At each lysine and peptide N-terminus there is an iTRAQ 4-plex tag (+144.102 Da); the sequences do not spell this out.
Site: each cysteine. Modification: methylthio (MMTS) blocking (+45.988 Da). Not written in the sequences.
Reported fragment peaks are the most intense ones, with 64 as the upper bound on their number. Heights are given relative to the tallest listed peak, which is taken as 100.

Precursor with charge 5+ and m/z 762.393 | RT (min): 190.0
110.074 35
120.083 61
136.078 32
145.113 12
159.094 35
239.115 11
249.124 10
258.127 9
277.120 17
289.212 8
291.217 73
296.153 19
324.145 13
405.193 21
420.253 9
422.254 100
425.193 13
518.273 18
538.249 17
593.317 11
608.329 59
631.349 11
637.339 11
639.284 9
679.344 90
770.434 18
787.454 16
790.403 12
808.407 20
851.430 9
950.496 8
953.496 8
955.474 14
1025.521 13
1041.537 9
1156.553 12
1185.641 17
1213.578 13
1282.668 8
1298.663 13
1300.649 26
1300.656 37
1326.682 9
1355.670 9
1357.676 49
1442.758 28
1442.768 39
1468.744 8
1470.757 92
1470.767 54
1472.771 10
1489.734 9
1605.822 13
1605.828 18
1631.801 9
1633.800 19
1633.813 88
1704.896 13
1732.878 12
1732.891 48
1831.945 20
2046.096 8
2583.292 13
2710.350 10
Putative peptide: MEILRPVSDDGLYVVLTHWVDQAAFEAWMK, almost certain
Modified residues: only the fixed ones | Theoretical neutral mass: 3806.9408 Da | Matched intensity: 70% | Backbone bonds with an ion: 18 of 29 | Protein: Antibiotic biosynthesis monooxygenase (DN052_09650, A0A2W1K2C7) | Protein's organism: Acidithiobacillus ferrooxidans | Neutral mass: 3806.929 Da | Order taken from the database: M1-E2, P6-D9, L16-T17, H18-D21, Q22-A24, E26-A27
Explained peaks:
imm H 110.074
imm F 120.083
imm Y 136.078
imm W 159.094
y1 291.217
y3-NH3^2 296.153
int(HW) 324.145
b2 405.193
y2 422.254
b3 518.273
b9^2 593.317
y3 608.329
b4 631.349
b11^2 679.344
b5-NH3 770.434
b5 787.454
y5-H2O 790.403
y5 808.407
y6 955.474
b9 1185.641
b10-H2O 1282.668
b10 1300.656
b11 1357.676
a12 1442.768
b12 1470.767
a13 1605.828
b13 1633.813
a14 1704.896
b14 1732.891
b15 1831.945
b17 2046.096
b21 2583.292

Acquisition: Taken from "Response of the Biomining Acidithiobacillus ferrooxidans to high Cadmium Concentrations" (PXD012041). Taxonomy: Acidithiobacillus ferrooxidans ATCC 53993. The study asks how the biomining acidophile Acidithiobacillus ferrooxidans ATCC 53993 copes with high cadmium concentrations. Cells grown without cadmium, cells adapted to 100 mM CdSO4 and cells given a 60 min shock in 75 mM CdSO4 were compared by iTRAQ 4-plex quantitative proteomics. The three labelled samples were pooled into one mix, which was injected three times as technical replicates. Experimental condition: strain: ATCC 53993; material: cells; itraq mix: control (114), adapted to 100 mM CdSO4 (115), 60 min shock in 75 mM CdSO4 (116). Enzyme: trypsin. Tandem mass spectra were obtained on TripleTOF 5600.